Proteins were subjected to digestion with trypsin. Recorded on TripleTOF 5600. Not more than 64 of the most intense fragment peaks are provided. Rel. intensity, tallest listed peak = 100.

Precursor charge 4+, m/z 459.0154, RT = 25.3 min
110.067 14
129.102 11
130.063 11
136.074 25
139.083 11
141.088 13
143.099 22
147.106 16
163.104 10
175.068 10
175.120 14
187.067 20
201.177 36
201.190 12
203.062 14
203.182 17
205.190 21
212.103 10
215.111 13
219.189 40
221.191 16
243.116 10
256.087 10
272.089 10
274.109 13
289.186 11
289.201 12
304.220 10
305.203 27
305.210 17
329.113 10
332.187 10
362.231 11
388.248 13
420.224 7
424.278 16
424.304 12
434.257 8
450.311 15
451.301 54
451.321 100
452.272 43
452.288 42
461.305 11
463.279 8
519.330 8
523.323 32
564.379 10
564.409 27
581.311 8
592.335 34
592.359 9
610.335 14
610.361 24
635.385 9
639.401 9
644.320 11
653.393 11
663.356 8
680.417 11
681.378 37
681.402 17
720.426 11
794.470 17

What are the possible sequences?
{"[+304.2054]-FASAISDSGEIK[+304.2054]": "99%"}

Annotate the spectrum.
451.321 y1, 564.409 y2, 452.288 b1, 523.323 b2, 610.361 b3, 681.378 b4, 794.470 b5, 592.335 b3-H2O, 424.278 a1

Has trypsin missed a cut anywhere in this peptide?
No, none.

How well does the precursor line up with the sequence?
m/z (calc) = 459.0108; error = +10.0 ppm.